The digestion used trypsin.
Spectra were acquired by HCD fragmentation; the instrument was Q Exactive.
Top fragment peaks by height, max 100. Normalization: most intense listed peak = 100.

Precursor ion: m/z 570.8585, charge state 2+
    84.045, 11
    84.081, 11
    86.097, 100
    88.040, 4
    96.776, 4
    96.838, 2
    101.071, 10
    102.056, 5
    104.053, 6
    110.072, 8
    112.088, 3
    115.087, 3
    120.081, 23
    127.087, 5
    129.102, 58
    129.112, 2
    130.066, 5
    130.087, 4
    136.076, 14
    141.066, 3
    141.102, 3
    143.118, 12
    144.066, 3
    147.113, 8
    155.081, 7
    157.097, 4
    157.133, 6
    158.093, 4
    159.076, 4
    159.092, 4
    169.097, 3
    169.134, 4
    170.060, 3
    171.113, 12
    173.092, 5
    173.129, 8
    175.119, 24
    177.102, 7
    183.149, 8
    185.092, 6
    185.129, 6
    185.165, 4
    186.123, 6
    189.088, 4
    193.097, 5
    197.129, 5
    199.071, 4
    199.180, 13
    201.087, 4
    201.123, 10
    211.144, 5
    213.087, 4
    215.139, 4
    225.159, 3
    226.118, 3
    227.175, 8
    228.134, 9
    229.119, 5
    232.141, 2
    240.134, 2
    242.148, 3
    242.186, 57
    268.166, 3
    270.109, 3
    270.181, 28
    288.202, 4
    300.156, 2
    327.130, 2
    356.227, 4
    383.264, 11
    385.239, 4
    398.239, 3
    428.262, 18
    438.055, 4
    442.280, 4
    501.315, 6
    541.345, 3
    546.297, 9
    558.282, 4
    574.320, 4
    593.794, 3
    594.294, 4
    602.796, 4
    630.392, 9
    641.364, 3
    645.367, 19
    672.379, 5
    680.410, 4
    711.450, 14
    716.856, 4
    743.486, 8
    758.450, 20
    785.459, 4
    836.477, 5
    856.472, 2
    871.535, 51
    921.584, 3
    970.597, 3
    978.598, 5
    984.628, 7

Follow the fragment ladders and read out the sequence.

With a charge of 2+, the precursor at m/z 570.8585 amounts to 1139.702 Da as a neutral molecule.

Reading the y ions from the C-terminus, with water plus a proton (19.018) as the start:
y1 175.119: +156.101 = R
y(n) 546.297: +371.178 = unidentified residues
y(n) 645.367: +99.070 = V
y(n) 758.450: +113.083 = L/I
y(n) 871.535: +113.085 = L/I
y(n) 984.628: +113.093 = L/I
From the last y ion to the intact peptide (MH+): 156.08 = V with the terminal +57.02

The b ladder begins at 1.007 (a proton) and is read from the N-terminus:
b1 157.097: +156.090 = V with the terminal +57.02
b2 270.181: +113.084 = L/I
b3 383.264: +113.083 = L/I

So far the sequence reads [Carbamidomethyl]-VLLLV(371.178 Da)R, with masses in place of the unread parts. Leu and Ile weigh the same, so both are written L.

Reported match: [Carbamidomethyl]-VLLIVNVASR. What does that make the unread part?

NVAS accounts for the 371.178 gap (calc. 371.180).
Peptide mass: 1139.703 Da (calculated).

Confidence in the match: 85%
Fragment ions:
86.097  immonium L/I
112.088  immonium R-NH3
129.102  a1
129.112  immonium R
141.066  int(AS-H2O)
143.118  int(VA-CO)
157.097  b1
158.093  y1-NH3
159.076  int(AS)
171.113  int(VA)
175.119  y1
199.180  int(LL-CO)
227.175  int(LL)
242.186  a2
270.181  b2
383.264  b3
546.297  y5
645.367  y6
758.450  y7
871.535  y8
984.628  y9